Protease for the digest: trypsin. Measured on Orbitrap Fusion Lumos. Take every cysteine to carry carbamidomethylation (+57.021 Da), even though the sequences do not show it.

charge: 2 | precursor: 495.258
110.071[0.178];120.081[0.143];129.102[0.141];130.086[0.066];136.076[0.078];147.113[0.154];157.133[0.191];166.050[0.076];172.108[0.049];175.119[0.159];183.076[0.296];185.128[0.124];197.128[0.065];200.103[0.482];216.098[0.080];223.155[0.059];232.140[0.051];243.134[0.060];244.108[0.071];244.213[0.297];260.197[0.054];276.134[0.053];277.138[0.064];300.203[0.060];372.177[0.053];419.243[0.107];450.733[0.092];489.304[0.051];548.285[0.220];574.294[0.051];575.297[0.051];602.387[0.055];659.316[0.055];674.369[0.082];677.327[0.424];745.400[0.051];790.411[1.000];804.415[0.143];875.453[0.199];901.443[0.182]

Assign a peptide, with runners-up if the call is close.
AQLEELMR 0.99

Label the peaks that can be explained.
  172.11 a2+
  175.12 y1+
  183.08 b2-NH3+
  200.10 b2+
  243.13 internal-LE
  372.18 internal-LEE
  419.24 y3+
  450.73 y7-H2O++
  548.29 y4+
  659.32 y5-H2O+
  677.33 y5+
  790.41 y6+
  901.44 y7-NH3+

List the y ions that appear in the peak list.
y1, y3, y4, y5 and y6.

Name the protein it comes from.
Myosin heavy chain (EHI_110180, C4LU72), residues 671 to 678.

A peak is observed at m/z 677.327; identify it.
Ion y5+ is the peak at m/z 677.327: the last 5 residues (EELMR), charge 1+.

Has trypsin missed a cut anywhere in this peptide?
Missed sites: 0.